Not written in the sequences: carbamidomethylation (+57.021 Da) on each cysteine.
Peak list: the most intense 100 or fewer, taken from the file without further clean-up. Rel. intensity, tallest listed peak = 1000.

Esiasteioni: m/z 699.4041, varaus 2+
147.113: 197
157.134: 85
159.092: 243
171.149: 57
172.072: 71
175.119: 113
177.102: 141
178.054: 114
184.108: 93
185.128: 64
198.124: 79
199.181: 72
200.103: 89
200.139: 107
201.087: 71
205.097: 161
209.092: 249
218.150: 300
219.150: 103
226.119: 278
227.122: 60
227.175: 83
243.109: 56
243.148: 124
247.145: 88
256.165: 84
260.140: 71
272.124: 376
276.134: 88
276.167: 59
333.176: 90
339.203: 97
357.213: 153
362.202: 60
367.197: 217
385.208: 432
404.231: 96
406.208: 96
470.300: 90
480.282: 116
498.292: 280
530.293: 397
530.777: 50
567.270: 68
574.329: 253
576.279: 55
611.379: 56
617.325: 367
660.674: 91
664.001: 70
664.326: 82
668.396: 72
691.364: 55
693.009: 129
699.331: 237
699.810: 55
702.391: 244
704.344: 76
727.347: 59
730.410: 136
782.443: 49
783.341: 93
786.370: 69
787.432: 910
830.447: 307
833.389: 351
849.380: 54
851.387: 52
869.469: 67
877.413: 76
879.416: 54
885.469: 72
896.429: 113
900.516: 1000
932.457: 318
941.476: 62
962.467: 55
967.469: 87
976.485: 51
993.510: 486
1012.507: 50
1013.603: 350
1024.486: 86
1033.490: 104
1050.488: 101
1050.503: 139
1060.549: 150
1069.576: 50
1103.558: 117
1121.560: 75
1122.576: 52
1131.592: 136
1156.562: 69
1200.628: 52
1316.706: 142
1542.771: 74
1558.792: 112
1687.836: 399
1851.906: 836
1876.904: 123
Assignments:
y1 +K 147.11
y3 +SQ 362.20
y5 +PA 530.29
y6 +S 617.33
y7 +I 730.41
y8 +G 787.43
y9 +L 900.52
y10 +I 1013.60
b2 +EA 201.09
b3 +A 272.12
b4 +L 385.21
b5 +I 498.29
b6 +L 611.38
b7 +G 668.40
b4-H2O 367.20
b5-H2O 480.28
a4 357.21
a5 470.30
internal AAL 256.17
Top candidate: EAALILGISPASQK - firm, 99%
Mods: none
Theoretical neutral mass: 1396.7926 Da
Precursor error: +0.8 ppm
Cleavages seen: 10 of 13
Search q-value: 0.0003
Protein: J domain-containing protein (NEMVEDRAFT_v1g139413, A7SZR3)
Order not fixed by the main ion series: E1-A2, P10-A11, S12-Q13

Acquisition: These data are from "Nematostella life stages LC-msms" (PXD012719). The origin of the sample is Nematostella vectensis. The study compares proteomes, especially toxin abundances, across life stages of the sea anemone Nematostella vectensis. Unfertilized eggs (4 replicates) were re-run separately from other stages to avoid carry-over of abundant adult toxins, and one adult female sample was re-run for comparability with the earlier dataset. The sample was digested using trypsin. The data come from Q Exactive. Note that fragments of known charge are reported as if singly charged.